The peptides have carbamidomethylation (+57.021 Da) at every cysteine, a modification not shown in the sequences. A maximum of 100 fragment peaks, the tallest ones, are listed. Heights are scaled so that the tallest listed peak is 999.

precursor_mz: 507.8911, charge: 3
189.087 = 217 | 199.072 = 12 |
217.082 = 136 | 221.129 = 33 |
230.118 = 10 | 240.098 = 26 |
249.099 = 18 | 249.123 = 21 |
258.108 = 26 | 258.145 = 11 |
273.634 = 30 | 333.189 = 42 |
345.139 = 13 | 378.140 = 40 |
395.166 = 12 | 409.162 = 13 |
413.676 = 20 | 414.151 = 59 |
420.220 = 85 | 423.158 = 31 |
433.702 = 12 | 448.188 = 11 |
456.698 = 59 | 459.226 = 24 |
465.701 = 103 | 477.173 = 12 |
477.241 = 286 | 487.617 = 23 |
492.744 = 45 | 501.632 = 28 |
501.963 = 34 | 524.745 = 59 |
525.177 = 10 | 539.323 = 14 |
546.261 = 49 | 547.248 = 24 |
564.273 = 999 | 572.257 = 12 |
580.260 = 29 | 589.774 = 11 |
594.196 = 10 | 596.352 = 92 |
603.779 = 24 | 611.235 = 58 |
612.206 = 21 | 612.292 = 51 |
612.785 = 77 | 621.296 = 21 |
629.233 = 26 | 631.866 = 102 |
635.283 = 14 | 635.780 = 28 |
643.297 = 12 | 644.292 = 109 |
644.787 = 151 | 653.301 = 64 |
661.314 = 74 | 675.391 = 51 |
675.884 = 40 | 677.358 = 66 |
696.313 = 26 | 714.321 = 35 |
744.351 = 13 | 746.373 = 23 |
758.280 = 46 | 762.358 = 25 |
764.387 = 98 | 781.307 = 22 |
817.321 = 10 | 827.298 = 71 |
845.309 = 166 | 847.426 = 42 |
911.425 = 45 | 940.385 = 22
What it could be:
  SEQEHM[+15.9949]SISGSSAR - 0.99
Mods: oxidation on M6
Calculated monoisotopic mass: 1520.6525 Da
Precursor error: -0.7 ppm
Intensity explained: 72%
Residues the ladder does not order: S1-E2, S12-R14
Peak identities: y3 = 333.19 | y4 = 420.22 | y5 = 477.24 | y6 = 564.27 | y7 = 677.36 | y8 = 764.39 | y9 = 911.43 | y10^2+ = 524.75 | y12^2+ = 653.30 | b2 = 217.08 | b3 = 345.14 | b6 = 758.28 | b7 = 845.31 | b7^2+ = 423.16 | y5-18 = 459.23 | y5-18^2+ = 230.12 | y6-18 = 546.26 | y6-17 = 547.25 | y6-18^2+ = 273.63 | y8-18 = 746.37 | y9-64 = 847.43 | y10-64^2+ = 492.74 | y11-18^2+ = 580.26 | y12-64^2+ = 621.30 | y12-18^2+ = 644.29 | y12-17^2+ = 644.79 | b2-18 = 199.07 | b7-64 = 781.31 | b7-18 = 827.30 | b7-18^2+ = 414.15 | b8-18 = 940.39 | a2 = 189.09 | int. EQ-18 = 240.10 | int. EQ = 258.11 | int. ISG = 258.15 | int. QEH = 395.17

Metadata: The sample was taken from Homo sapiens. Experimental condition: material: exosomes (extracellular vesicles) from AML blasts; clinical group: acute myeloid leukemia; method: LC-MS/MS, Q Exactive. MS/MS fragmentation: HCD.